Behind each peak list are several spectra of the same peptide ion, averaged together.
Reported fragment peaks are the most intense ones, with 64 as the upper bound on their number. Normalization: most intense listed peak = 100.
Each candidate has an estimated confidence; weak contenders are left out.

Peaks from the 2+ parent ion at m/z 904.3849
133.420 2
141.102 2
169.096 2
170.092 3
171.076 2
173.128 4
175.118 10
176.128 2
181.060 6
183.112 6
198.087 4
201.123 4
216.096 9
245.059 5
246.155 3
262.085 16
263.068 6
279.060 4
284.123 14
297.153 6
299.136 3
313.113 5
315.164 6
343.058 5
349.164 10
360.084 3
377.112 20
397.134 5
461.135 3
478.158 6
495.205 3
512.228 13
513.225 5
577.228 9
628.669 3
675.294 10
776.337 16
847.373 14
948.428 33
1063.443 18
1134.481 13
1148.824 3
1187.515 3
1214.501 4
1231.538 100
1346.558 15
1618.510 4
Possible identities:
1. VTNM(+15.99)DPADTATYYCAR [99%]
Calculated monoisotopic mass: 1806.7553 Da; Share of listed intensity explained: 86%; Cleavages seen: 14 of 15; Residues the ladder does not order: V1-T2
Interpreted peaks:
141.102 PA-CO internal
169.096 PA internal
173.128 a2
175.118 y1
183.112 b2-H2O
198.087 TN-H2O internal
201.123 b2
216.096 TN internal
246.155 y2
262.085 NM(+15.99) internal
263.068 M(+15.99)D internal
284.123 DPA internal
297.153 b3-H2O
315.164 b3
349.164 y3
377.112 NM(+15.99)D internal
478.158 TNM(+15.99)D internal
495.205 y4-NH3
512.228 y4
513.225 b5-CH4SO
577.228 b5
675.294 y5
776.337 y6
847.373 y7
948.428 y8
1063.443 y9
1134.481 y10
1214.501 y11-NH3
1231.538 y11
1346.558 y12

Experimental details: Acquired with HCD fragmentation.